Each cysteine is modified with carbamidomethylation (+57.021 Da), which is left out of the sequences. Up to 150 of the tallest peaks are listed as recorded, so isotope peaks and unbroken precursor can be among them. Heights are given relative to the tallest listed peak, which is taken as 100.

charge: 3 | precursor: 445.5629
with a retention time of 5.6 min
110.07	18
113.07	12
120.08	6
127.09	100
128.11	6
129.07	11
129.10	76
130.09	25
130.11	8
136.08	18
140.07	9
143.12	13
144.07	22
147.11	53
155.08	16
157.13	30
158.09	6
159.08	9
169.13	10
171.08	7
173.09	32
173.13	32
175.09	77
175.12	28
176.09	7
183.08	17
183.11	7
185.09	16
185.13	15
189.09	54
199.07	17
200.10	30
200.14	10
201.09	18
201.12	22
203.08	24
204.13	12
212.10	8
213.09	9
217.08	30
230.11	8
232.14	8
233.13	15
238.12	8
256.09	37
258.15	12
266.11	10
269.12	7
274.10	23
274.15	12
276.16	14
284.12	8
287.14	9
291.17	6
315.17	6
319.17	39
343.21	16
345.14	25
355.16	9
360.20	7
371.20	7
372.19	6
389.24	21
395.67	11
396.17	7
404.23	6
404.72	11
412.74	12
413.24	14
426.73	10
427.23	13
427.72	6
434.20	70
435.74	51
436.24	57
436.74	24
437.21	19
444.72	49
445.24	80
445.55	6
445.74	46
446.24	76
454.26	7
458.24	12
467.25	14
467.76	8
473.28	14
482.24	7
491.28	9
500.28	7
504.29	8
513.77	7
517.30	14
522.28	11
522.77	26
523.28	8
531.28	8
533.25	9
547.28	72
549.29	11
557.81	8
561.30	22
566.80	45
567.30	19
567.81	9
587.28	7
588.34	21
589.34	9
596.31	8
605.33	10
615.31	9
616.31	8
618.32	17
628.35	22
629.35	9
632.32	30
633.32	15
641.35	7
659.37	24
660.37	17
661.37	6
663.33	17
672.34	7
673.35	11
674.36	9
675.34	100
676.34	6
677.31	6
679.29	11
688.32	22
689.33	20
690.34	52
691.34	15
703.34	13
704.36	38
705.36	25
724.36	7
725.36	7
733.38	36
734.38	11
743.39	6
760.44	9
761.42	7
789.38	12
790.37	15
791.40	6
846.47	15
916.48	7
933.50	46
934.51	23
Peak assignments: 129.10 [y(1)-H2O]; 130.09 [y(1)-NH3]; 130.11 [y(1)-H2O iso1]; 147.11 [y(1)]; 175.09 [a(2)]; 176.09 [a(2) iso1]; 203.08 [b(2)]; 269.12 [AQS-H2O internal]; 287.14 [AQS internal]; 345.14 [TDQ internal]; 371.20 [QNK internal]; 467.25 [y(8)(2+)]; 467.76 [y(8)(2+) iso1]; 500.28 [y(4)-NH3]; 522.28 [y(9)-H2O(2+)]; 522.77 [y(9)-NH3(2+)]; 531.28 [y(9)(2+)]; 566.80 [y(10)(2+)]; 567.30 [y(10)(2+) iso1]; 615.31 [y(5)-NH3]; 703.34 [b(7)]; 733.38 [y(6)]; 734.38 [y(6) iso1]; 846.47 [y(7)]; 916.48 [y(8)-NH3]; 933.50 [y(8)]
Possible identities: {"AMAQSLTDQNKK": 0.99}
PTMs: none | Chemical formula: C54H95N17O20S | Monoisotopic mass: 1333.6660 Da | Intensity explained: 20% | Cleavages seen: 7 of 11 | Order not fixed by the main ion series: A1-M2, D8-K11

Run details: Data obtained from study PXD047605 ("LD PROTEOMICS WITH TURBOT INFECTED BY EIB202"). The material is from Scophthalmus maximus. The sample: material: liver lipid droplets; time: 48 hours post-injection; treatment: PBS injection (control). Proteolysis: trypsin. Acquisition: HCD on Q Exactive HF.